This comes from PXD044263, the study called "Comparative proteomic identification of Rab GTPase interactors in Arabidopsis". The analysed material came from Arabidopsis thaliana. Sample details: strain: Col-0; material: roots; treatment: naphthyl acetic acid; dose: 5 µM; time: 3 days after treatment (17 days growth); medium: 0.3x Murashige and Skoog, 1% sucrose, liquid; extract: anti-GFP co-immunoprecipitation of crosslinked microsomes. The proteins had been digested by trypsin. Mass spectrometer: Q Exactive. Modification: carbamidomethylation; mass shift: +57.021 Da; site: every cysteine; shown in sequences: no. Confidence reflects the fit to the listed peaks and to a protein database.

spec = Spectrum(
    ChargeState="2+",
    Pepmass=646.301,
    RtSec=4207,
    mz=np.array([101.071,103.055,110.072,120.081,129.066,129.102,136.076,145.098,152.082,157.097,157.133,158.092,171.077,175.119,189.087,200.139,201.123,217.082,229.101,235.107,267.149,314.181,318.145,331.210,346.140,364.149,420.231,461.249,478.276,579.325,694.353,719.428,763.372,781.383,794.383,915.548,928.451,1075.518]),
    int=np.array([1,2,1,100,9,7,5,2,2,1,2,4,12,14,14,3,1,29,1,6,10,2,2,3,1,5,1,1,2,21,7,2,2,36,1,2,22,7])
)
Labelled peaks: [(175.119, "y1 +R"), (331.210, "y3 +GV"), (478.276, "y4 +F"), (579.325, "y5 +T"), (694.353, "y6 +D"), (781.383, "y7 +S"), (928.451, "y8 +F"), (1075.518, "y9 +F"), (217.082, "b2 +TD"), (364.149, "b3 +F"), (158.092, "y1-NH3"), (314.181, "y3-NH3"), (461.249, "y4-NH3"), (763.372, "y7-H2O"), (346.140, "b3-H2O"), (189.087, "a2"), (129.102, "internal GV-CO"), (157.097, "internal GV"), (235.107, "internal FS"), (120.081, "imm F")]
Top candidate: TDFFSDTFGVR
ID confidence: very high, 99%
Not ruled out: -
Formula: C59H82N14O19
Matched intensity: 82%
Observed mass: 1290.587 Da
Residues whose order the peaks leave open: T1-D2, G9-V10